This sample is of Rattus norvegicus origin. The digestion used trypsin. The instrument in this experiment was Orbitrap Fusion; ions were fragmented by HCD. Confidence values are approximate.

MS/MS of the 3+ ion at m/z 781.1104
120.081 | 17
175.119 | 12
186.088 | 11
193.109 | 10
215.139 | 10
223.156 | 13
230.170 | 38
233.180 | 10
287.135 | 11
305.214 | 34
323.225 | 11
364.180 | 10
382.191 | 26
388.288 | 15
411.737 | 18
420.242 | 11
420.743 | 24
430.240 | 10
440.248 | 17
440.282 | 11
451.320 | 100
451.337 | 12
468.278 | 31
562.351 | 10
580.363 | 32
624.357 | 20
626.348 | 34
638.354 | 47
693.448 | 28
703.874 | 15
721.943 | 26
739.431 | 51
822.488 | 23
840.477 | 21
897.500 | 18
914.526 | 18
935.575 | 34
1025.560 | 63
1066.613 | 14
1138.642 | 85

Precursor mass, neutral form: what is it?
Taking the proton mass 1.00728 off the m/z and then multiplying by 3 gives 2340.309 Da.

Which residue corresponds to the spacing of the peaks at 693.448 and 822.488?
The peaks are 129.040 apart, matching glutamate (E) with residue mass 129.043.

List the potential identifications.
{"(+304.21)-YGTLTGQLHMIELEK(+304.21)": "99%"}

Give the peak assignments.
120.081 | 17 ?
175.119 | 12 ?
186.088 | 11 internal-GQ
193.109 | 10 ?
215.139 | 10 internal-TL
223.156 | 13 ?
230.170 | 38 ?
233.180 | 10 ?
287.135 | 11 internal-TGQ
305.214 | 34 intact tag
323.225 | 11 ?
364.180 | 10 ?
382.191 | 26 internal-LHM
388.288 | 15 ?
411.737 | 18 ?
420.242 | 11 ?
420.743 | 24 ?
430.240 | 10 ?
440.248 | 17 ?
440.282 | 11 a1
451.320 | 100 y1
451.337 | 12 ?
468.278 | 31 b1
562.351 | 10 y2-18
580.363 | 32 y2
624.357 | 20 ?
626.348 | 34 b3
638.354 | 47 b9^2+
693.448 | 28 y3
703.874 | 15 b10^2+
721.943 | 26 ?
739.431 | 51 b4
822.488 | 23 y4
840.477 | 21 b5
897.500 | 18 b6
914.526 | 18 ?
935.575 | 34 y5
1025.560 | 63 b7
1066.613 | 14 y6
1138.642 | 85 b8

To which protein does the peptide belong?
Multiple PDZ domain protein (Mpdz, O55164), residues 1328 to 1342.

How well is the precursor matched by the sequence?
The theoretical value, m/z 781.1076, yields a relative error of +3.6 ppm.